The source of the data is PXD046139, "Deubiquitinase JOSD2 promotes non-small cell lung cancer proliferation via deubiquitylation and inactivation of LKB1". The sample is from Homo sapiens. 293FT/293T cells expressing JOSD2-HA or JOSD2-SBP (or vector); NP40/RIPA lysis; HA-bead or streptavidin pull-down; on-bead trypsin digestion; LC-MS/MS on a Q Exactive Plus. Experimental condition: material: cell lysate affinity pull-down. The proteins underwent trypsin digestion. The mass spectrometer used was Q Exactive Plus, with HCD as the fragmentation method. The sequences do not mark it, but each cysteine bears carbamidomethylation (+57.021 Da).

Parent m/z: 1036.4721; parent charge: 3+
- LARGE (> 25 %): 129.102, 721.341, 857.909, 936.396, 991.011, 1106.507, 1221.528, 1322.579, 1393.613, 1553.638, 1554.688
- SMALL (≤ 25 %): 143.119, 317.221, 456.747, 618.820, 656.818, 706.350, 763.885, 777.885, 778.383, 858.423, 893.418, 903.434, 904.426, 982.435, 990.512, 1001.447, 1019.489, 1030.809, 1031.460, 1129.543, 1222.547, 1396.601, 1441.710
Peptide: GIKPQKDPDMAMEICATDAVDDMEEGLK
Certainty: highly likely
Other contenders: none
Formula: C128H211N33O48S4; Theoretical neutral mass: 3106.3967 Da; Cleavages seen: 10 of 27; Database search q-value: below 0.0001; Protein: Pre-rRNA-processing protein TSR1 homolog (TSR1, Q2NL82)
Peak labels: y1-H2O 129.10 | a2 143.12 | y3 317.22 | b12(2+) 656.82 | y6 706.35 | b13(2+) 721.34 | b14(2+) 777.89 | b14(2+) 13C 778.38 | b15(2+) 857.91 | b16(2+) 893.42 | y8 936.40 | b18(2+) 1001.45 | precursor-NH3(3+) 1030.81 | y10 1106.51 | y11 1221.53 | y12 1322.58 | y13 1393.61 | y25-NH3(2+) 1396.60 | y14 1553.64